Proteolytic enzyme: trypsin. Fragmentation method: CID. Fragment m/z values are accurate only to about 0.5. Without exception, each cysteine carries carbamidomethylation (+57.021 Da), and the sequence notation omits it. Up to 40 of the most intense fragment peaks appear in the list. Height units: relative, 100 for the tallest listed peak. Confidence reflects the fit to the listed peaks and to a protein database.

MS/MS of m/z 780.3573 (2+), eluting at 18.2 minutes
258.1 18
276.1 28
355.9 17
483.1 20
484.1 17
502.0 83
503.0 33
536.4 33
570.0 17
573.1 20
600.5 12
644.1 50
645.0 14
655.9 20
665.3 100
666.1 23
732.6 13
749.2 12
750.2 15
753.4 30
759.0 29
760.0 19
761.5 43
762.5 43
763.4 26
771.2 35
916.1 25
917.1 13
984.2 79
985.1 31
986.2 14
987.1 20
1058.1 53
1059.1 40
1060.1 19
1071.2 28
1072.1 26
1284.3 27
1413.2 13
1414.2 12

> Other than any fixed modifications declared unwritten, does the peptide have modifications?
No, nothing to report.

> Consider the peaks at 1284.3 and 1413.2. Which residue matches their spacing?
gap=128.9; residue=glutamate (E); residue mass=129.0

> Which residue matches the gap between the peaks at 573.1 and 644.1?
Difference 71.0, in line with alanine (A) (residue mass 71.0).

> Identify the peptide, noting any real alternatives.
TEEESPKDAAPEEK 0.99

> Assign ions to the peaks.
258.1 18 none
276.1 28 y2
355.9 17 none
483.1 20 none
484.1 17 none
502.0 83 y4
503.0 33 y4 M+1
536.4 33 y10^2
570.0 17 none
573.1 20 y5
600.5 12 y11^2
644.1 50 y6
645.0 14 none
655.9 20 none
665.3 100 y12^2
666.1 23 none
732.6 13 none
749.2 12 none
750.2 15 none
753.4 30 none
759.0 29 y7
760.0 19 none
761.5 43 none
762.5 43 none
763.4 26 none
771.2 35 precursor-H2O^2
916.1 25 b8
917.1 13 b8 M+1
984.2 79 y9
985.1 31 y9 M+1
986.2 14 none
987.1 20 b9
1058.1 53 b10
1059.1 40 b10 M+1
1060.1 19 none
1071.2 28 y10
1072.1 26 none
1284.3 27 b12
1413.2 13 b13
1414.2 12 b13 M+1

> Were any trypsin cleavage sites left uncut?
After K7; 1 in total.

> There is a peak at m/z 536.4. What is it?
The ion y10^2 accounts for m/z 536.4: the last 10 residues (SPKDAAPEEK), charge 2+.